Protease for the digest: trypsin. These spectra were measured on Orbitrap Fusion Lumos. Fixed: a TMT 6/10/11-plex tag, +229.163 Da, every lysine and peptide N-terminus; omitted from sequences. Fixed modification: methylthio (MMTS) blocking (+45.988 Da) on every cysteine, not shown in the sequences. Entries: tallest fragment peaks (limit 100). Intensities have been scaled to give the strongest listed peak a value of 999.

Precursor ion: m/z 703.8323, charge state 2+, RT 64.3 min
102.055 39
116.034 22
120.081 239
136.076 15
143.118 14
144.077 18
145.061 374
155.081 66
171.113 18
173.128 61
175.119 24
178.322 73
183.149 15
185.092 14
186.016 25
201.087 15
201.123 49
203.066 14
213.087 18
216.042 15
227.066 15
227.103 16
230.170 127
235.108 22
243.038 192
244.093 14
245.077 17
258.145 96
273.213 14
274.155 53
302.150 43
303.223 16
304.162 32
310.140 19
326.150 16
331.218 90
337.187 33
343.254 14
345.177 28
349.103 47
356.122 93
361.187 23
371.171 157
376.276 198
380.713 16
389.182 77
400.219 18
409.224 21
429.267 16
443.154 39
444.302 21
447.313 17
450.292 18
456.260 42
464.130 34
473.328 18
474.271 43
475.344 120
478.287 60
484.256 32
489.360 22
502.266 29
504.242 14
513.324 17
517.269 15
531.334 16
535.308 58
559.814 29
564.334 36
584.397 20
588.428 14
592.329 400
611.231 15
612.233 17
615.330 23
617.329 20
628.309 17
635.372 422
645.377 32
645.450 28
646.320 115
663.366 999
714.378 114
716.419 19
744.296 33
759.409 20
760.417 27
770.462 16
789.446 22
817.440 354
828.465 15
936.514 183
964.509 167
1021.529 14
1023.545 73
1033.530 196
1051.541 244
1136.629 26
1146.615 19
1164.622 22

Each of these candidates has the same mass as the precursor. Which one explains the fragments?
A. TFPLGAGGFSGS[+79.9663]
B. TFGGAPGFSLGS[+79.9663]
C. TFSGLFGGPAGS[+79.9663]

B
The counts of b and y ions that match are 5 for A, 15 for B and 5 for C.

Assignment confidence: 0.99
Peak labels: 120.081 = immonium F | 143.118 = int(LG-CO) | 145.061 = y2-H3PO4 | 155.081 = int(PG) | 171.113 = int(LG) | 173.128 = int(SL-CO) | 186.016 = y1 | 201.123 = int(SL) | 230.170 = intact tag | 235.108 = int(FS) | 243.038 = y2 | 258.145 = y3-H3PO4 | 302.150 = int(PGF) | 303.223 = a1 | 331.218 = b1 | 345.177 = y4-H3PO4 | 356.122 = y3 | 389.182 = int(PGFS) | 443.154 = y4 | 450.292 = a2 | 478.287 = b2 | 502.266 = int(PGFSL) | 535.308 = b3 | 564.334 = a4 | 592.329 = b4 | 635.372 = a5 | 646.320 = y7-H3PO4 | 663.366 = b5 | 744.296 = y7 | 760.417 = b6 | 789.446 = a7 | 817.440 = b7 | 936.514 = a8 | 964.509 = b8 | 1023.545 = a9 | 1033.530 = b9-H2O | 1051.541 = b9 | 1136.629 = a10 | 1146.615 = b10-H2O | 1164.622 = b10